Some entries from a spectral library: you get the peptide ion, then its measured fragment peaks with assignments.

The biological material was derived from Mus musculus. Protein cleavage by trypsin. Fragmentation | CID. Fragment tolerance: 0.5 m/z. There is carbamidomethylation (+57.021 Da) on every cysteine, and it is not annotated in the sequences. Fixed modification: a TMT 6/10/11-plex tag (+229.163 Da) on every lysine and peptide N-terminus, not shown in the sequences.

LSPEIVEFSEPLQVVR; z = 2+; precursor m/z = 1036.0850
315.3 / 94
343.2 / 186 b1
402.2 / 130 a2
430.2 / 359 b2
438.1 / 52
499.4 / 60
576.1 / 53
629.7 / 53
656.3 / 386 b4
657.3 / 79 b4 13C
711.3 / 793 y6
712.3 / 57 y6 13C
723.4 / 81
724.4 / 101
766.8 / 51
769.3 / 308 b5
779.6 / 66
785.8 / 57
817.4 / 70
833.8 / 65
840.3 / 154 y7
868.4 / 281 b6
884.1 / 57
899.3 / 84
919.5 / 64
927.4 / 165 y8
962.4 / 56
964.7 / 174
965.6 / 125
968.6 / 61
974.9 / 53
977.7 / 74
983.7 / 1000
992.0 / 75
997.3 / 509 b7
1000.1 / 58
1000.8 / 71
1003.3 / 63
1005.2 / 78
1009.3 / 161
1010.0 / 278
1011.1 / 104
1014.3 / 99
1015.1 / 127
1016.4 / 93
1018.1 / 64
1020.9 / 232
1021.8 / 159
1022.8 / 133
1026.9 / 521 prec-H2O²⁺
1028.0 / 95
1068.3 / 66
1074.4 / 420 y9
1076.0 / 51
1109.6 / 55
1110.8 / 51
1122.4 / 103
1130.2 / 86
1131.1 / 105
1143.5 / 60
1144.5 / 196 b8
1176.5 / 83
1177.2 / 63
1183.0 / 77
1191.5 / 125
1192.4 / 103
1203.5 / 469 y10
1204.4 / 57 y10 13C
1207.4 / 58
1213.5 / 110 b9-H2O
1214.4 / 74 b9-H2O 13C
1231.5 / 116 b9
1235.6 / 58
1298.8 / 89
1302.7 / 422 y11
1342.4 / 130 b10-H2O
1343.4 / 68 b10-H2O 13C
1345.4 / 53
1360.6 / 533 b10
1361.5 / 75 b10 13C
1365.5 / 108
1372.0 / 58
1415.6 / 290 y12
1429.7 / 127
1430.4 / 71
1475.3 / 131
1476.2 / 171
1570.6 / 84 b12
1571.6 / 73 b12 13C
1641.7 / 927 y14
1642.7 / 399 y14 13C
1728.7 / 635 y15
1729.6 / 83 y15 13C
1841.8 / 81
1896.7 / 172
1912.7 / 116
1913.6 / 127
1914.7 / 89
1915.7 / 129
1916.8 / 94
Est. probability: 99%